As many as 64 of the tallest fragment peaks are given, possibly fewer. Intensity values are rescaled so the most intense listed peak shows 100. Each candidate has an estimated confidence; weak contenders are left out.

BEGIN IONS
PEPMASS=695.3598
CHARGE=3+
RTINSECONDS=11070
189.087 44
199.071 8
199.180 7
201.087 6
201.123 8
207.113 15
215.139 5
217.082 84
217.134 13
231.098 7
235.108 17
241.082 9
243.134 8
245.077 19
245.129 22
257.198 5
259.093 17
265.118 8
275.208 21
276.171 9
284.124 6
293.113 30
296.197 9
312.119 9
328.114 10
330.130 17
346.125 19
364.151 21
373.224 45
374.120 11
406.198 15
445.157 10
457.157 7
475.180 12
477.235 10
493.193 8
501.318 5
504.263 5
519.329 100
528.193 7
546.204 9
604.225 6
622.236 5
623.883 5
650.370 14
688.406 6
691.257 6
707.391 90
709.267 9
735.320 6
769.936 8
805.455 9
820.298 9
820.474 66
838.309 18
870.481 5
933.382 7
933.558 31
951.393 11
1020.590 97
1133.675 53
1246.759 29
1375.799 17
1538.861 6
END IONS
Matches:
  TDEEAYELLSLLGMPFKK (0.99)
Mods: none | Elemental formula: C95H150N20O30S | Mass error: +1.4 ppm | Share of listed intensity explained: 95% | Backbone bonds with an ion: 14 of 17 | Species: Chlorobaculum tepidum | Precursor neutral mass: 2083.058 Da | Order not shown by the fragments: T1-D2, P15-F16
Explained peaks: 275.208: y(2); 519.329: y(4); 650.370: y(5); 707.391: y(6); 820.474: y(7); 933.558: y(8); 1020.590: y(9); 1133.675: y(10); 1246.759: y(11); 623.883: y(11) 2+; 1375.799: y(12); 688.406: y(12) 2+; 1538.861: y(13); 769.936: y(13) 2+; 805.455: y(14) 2+; 217.082: b(2); 346.125: b(3); 546.204: b(5); 709.267: b(6); 838.309: b(7); 951.393: b(8); 257.198: y(2)-H2O; 501.318: y(4)-H2O; 199.071: b(2)-H2O; 328.114: b(3)-H2O; 457.157: b(4)-H2O; 528.193: b(5)-H2O; 691.257: b(6)-H2O; 820.298: b(7)-H2O; 933.382: b(8)-H2O; 189.087: a(2); 201.087: EA internal; 201.123: LS internal; 207.113: AY-CO internal; 215.139: EL-CO internal; 217.134: PF-CO internal; 231.098: EE-CO internal; 235.108: AY internal; 241.082: EE-H2O internal; 243.134: EL internal; 245.077: DE internal; 245.129: PF internal; 259.093: EE internal; 265.118: YE-CO internal; 276.171: FK internal; 293.113: YE internal; 312.119: EEA-H2O internal; 330.130: EEA internal; 364.151: EAY internal; 373.224: PFK internal; 374.120: DEE internal; 406.198: YEL internal; 445.157: DEEA internal; 477.235: AYEL internal; 493.193: EEAY internal; 504.263: MPFK internal

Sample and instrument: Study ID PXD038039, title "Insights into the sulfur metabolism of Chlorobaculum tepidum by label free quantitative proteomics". Sample origin: Chlorobaculum tepidum TLS. Experimental condition: material: whole cell lysate; time: 40 hours post incubation. For digestion, trypsin was used. Fragmentation mode: HCD.